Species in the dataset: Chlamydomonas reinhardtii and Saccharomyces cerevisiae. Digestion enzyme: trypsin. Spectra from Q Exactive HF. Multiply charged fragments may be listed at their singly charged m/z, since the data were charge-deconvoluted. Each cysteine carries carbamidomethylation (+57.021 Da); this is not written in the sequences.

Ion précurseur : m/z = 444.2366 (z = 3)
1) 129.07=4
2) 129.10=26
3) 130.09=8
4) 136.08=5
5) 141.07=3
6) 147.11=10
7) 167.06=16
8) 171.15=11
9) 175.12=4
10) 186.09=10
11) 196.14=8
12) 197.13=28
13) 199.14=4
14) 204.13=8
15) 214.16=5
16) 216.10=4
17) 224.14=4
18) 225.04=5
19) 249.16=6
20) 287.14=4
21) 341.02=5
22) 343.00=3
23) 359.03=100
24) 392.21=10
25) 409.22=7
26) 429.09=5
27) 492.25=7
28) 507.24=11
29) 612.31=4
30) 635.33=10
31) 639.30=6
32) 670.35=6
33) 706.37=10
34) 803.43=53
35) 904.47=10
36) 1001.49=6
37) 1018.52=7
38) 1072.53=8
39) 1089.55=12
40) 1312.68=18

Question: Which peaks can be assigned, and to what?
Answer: y1 (147.11), y2 (204.13), y4 (392.21), y5 (507.24), y6 (635.33), y7 (706.37), y8 (803.43), y9 (904.47), y10 (1018.52), y11 (1089.55), y1-H2O (129.10), y1-NH3 (130.09), y10-NH3 (1001.49), y11-NH3 (1072.53), b2-H2O (224.14), b4-H2O (409.22), a2 (214.16), int ANT (287.14)

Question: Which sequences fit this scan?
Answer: QLANTPAKDSTGK
Match confidence: 0.99

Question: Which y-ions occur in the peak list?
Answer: y1, y2, y4, y5, y6, y7, y8, y9, y10 and y11.

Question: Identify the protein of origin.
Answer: Heat shock protein 26 (HSP26, P15992, Saccharomyces cerevisiae), residues 38 to 50.

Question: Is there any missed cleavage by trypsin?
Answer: 1 in total, after K8.

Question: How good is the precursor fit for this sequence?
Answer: -0.7 ppm, based on a calculated m/z of 444.2369.